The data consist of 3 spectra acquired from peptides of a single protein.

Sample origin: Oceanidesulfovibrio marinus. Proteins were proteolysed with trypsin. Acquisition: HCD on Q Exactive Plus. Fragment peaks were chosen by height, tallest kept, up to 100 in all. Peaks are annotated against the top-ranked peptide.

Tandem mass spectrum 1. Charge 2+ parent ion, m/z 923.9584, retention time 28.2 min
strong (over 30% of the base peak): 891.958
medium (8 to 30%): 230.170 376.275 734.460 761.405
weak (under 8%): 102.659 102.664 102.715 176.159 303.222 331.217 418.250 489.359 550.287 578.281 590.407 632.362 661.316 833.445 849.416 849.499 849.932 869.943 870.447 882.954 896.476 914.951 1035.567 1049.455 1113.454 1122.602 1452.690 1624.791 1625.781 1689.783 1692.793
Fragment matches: y1 +K(tmt) 376.28, y2 +L 489.36, y3 +T 590.41, y5 +GS 734.46, y7 +WD 1035.57, y8 +S 1122.60, b1 +(tmt)-T 331.22, b2 +S 418.25, b3 +C(cam) 578.28, b7 1113.45, y11-CH4SO 1452.69, b4-CH4SO 661.32, b7-CH4SO 1049.46, a1 303.22, a3 550.29, parent-CH4SO++ 891.96, parent-H2O++ 914.95, intact tag 230.17
Interpretation: (tmt)-TSC(cam)M(ox)SWDGSTLK(tmt)
ID confidence: very high

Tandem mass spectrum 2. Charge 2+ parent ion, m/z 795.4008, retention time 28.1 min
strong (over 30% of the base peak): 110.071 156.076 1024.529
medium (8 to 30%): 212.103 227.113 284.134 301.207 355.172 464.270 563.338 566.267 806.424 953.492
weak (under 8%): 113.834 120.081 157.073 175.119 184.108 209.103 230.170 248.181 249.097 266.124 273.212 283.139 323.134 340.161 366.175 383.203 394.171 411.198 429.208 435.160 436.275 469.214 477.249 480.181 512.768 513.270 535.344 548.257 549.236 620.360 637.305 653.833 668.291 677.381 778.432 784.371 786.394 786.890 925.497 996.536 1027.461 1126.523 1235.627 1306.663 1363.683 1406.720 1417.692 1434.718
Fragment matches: y1 +H 156.08, y2 +A 227.11, y3 +G 284.13, y4 +A 355.17, y5 +N 469.21, y6 +P 566.27, y7 +A 637.31, y8 +F 784.37, y11 +GGE 1027.46, y12 +V 1126.52, b1 +(tmt)-A 301.21, b2 +Y 464.27, b3 +V 563.34, b4 +G 620.36, b5 +G 677.38, b6 +E 806.42, b7 +F 953.49, b8 +A 1024.53, b10 +PN 1235.63, b11 +A 1306.66, b12 +G 1363.68, b13 +A 1434.72, y2-H2O 209.10, y3-H2O 266.12, y6-NH3 549.24, b13-NH3 1417.69, a1 273.21, a2 436.28, a3 535.34, a6 778.43, a7 925.50, a8 996.54, a13 1406.72, parent-H2O++ 786.39, parent-NH3++ 786.89, int(PN-CO) 184.11, int(PN) 212.10, int(APN) 283.14, int(PNAG) 340.16, int(PNAGA) 411.20, H immonium 110.07, F immonium 120.08, intact tag 230.17
Interpretation: (tmt)-AYVGGEFAPNAGAH
ID confidence: very high

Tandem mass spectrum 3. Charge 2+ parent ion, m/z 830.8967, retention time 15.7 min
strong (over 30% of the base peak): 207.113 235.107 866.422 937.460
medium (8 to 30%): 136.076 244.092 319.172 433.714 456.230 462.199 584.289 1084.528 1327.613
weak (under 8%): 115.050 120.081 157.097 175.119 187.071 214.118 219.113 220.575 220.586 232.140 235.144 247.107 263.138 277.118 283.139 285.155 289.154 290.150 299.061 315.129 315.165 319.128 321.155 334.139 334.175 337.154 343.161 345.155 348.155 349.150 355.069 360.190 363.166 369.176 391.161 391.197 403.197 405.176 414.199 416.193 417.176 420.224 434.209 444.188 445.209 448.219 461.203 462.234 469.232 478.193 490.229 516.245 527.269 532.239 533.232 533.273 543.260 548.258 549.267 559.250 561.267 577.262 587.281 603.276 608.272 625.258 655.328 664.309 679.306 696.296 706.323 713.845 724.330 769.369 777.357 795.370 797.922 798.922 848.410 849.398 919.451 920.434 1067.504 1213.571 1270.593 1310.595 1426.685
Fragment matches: y1 +R 175.12, y2 +G 232.14, y3 +S 319.17, y4 +H 456.23, y5 +A 527.27, y6 +G 584.29, y7 +A 655.33, y8 +N 769.37, y9 +P 866.42, y9++ 433.71, y10 +A 937.46, y10++ 469.23, y11 +F 1084.53, y12 +E 1213.57, y13 +G 1270.59, y14 +G 1327.61, y14++ 664.31, y15 +V 1426.69, y15++ 713.85, b2 +AY 235.11, b3 +V 334.18, b4 +G 391.20, b5 +G 448.22, b6 +E 577.26, b7 +F 724.33, b8 +A 795.37, y9-H2O 848.41, y9-NH3 849.40, y10-H2O 919.45, y10-NH3 920.43, y11-NH3 1067.50, y14-NH3 1310.60, b6-H2O 559.25, b7-H2O 706.32, b8-H2O 777.36, a2 207.11, a5 420.22, a6 549.27, int(GG) 115.05, int(VG) 157.10, int(GE) 187.07, int(VGG) 214.12, int(FA) 219.11, int(YV-CO) 235.14, int(GGE) 244.09, int(YV) 263.14, int(EF) 277.12, int(APN) 283.14, int(GEF) 334.14, int(VGGE) 343.16, int(EFA) 348.16, int(GGEF) 391.16, int(GEFA) 405.18, int(EFAP) 445.21, int(PNAGAH) 548.26, F immonium 120.08, Y immonium 136.08
Interpretation: AYVGGEFAPNAGAHSGR
ID confidence: very high

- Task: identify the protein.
  Dissimilatory-type sulfite reductase subunit alpha (dsrA, A0A6P1ZMT0).

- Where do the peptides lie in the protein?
  AYVGGEFAPNAGAH (253-266), AYVGGEFAPNAGAHSGR (253-269), TSCMSWDGSTLK (286-297).

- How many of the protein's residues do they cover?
  The peptides cover 29 of the 437 residues, i.e. 7%.